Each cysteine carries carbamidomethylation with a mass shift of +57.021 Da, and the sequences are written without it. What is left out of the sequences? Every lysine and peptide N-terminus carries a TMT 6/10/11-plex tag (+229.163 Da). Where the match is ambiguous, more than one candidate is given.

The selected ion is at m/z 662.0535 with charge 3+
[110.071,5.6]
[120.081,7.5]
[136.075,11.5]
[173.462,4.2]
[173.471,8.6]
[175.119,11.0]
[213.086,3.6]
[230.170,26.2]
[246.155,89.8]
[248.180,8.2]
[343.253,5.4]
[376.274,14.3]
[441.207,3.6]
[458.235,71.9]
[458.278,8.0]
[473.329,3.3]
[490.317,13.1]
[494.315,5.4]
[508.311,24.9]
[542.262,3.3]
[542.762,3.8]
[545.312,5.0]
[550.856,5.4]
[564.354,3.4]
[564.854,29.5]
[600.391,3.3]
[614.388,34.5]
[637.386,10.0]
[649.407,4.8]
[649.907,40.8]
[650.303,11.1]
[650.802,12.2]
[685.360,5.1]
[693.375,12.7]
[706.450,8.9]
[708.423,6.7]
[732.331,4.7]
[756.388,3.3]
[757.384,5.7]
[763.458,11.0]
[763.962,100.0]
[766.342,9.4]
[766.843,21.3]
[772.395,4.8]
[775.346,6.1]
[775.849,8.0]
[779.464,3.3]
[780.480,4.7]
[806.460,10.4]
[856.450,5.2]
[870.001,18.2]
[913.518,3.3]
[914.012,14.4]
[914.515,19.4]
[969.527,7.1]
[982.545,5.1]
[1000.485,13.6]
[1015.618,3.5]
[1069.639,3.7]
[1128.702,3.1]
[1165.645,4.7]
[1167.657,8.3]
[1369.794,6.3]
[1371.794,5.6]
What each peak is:
* 175.12 = y1
* 246.16 = y2
* 458.24 = y4
* 757.38 = y7
* 856.45 = y8
* 969.53 = y9
* 343.25 = b1
* 458.28 = b2
* 1015.62 = b5
* 508.31 = b5²⁺
* 1128.70 = b6
* 564.85 = b6²⁺
* 614.39 = b7²⁺
* 649.91 = b8²⁺
* 706.45 = b9²⁺
* 763.96 = b10²⁺
* 870.00 = b12²⁺
* 441.21 = y4-NH3
* 213.09 = int. DP
* 230.17 = cleaved tag
Top hit: LDKAEIVAIDPDAR
Match probability: 99%
PTMs: only the fixed ones
Formula: C82[13C]8H152N20[15N]2O27
Theoretical neutral mass: 1983.1406 Da
Precursor mass error: -1.0 ppm
Matched intensity: 60%
Source protein: Alpha-mannosidase (CTHT_0067100, G0SGP6)
Organism: Chaetomium thermophilum
Observed mass: 1983.139 Da

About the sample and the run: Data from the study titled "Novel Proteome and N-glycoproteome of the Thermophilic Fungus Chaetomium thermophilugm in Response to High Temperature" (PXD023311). Sample species: Thermochaetoides thermophila. Conditions of this sample: strain: CGMCC 3.17990; material: mycelium; medium: CCM medium; time: 3 days growth; temperature: 30, 50 and 55 °C mixed in one TMT set; fraction: 14. The protease used was trypsin. Setup: Q Exactive Plus, HCD.